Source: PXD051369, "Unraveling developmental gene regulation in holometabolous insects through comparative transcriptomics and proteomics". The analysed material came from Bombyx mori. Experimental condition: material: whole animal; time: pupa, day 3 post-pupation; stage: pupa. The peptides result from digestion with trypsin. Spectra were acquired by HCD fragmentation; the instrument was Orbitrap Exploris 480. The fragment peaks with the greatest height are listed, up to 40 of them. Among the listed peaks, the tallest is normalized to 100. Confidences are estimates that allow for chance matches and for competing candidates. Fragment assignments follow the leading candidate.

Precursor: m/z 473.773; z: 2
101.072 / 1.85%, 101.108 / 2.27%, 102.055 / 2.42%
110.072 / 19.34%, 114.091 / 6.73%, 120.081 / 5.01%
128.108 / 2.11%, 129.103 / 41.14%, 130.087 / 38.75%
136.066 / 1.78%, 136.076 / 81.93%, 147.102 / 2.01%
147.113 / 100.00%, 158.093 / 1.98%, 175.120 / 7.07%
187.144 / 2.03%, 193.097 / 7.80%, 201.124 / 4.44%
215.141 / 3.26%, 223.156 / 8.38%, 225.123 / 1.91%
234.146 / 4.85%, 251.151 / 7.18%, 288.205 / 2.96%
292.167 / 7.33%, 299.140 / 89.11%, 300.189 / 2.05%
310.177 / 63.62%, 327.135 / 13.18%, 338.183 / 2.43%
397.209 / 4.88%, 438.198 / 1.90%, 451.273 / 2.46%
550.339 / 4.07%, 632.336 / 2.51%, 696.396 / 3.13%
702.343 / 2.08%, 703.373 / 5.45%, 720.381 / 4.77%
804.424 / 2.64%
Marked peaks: {"101.108": "immonium K", "110.072": "immonium H", "129.103": "y1-18", "130.087": "y1-17", "136.076": "immonium Y", "147.113": "y1", "201.124": "LS internal", "223.156": "a2", "234.146": "y2", "251.151": "b2", "338.183": "b3", "397.209": "y3", "451.273": "b4", "550.339": "b5", "696.396": "y6"}
Interpretation: HLSLVYSK
Estimated probability: 99%
Modifications: none; Molecular formula: C44H71N11O12; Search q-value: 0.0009